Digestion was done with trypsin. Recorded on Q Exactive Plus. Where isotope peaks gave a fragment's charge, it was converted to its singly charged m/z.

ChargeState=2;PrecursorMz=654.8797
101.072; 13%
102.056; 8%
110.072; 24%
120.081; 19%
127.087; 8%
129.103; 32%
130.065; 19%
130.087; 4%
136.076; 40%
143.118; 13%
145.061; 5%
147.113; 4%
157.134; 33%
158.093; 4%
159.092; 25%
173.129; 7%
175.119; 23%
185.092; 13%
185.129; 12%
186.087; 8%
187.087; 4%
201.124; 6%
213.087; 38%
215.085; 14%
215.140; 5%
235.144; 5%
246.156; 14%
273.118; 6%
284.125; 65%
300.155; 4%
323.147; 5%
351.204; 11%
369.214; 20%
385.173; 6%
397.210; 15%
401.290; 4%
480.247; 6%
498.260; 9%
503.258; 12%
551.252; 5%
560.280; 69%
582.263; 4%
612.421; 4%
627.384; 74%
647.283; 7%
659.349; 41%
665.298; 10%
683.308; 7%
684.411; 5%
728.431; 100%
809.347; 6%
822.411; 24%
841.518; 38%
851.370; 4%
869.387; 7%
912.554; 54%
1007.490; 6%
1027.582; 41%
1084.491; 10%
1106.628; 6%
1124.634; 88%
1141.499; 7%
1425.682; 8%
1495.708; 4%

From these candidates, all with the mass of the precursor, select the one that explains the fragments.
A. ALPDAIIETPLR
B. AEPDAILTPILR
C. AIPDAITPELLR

C - AIPDAITPELLR. Matched b and y ions by option: 8 for A, 2 for B and 10 for C.

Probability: 0.99
Peaks accounted for: 728.431 y6 | 1124.634 y10 | 627.384 y5 | 284.125 internal PDA | 912.554 y8 | 1027.582 y9 | 213.087 internal PD | 841.518 y7 | 157.134 a2 | 175.119 y1 | 369.214 a4 | 397.210 b4 | 185.092 internal PD-CO | 185.129 b2 | 498.260 internal PDAIT | 102.056 Imm-E | 1106.628 y10-H2O | 215.140 internal IT | 300.155 internal DAI | 401.290 y3 | 158.093 y1-NH3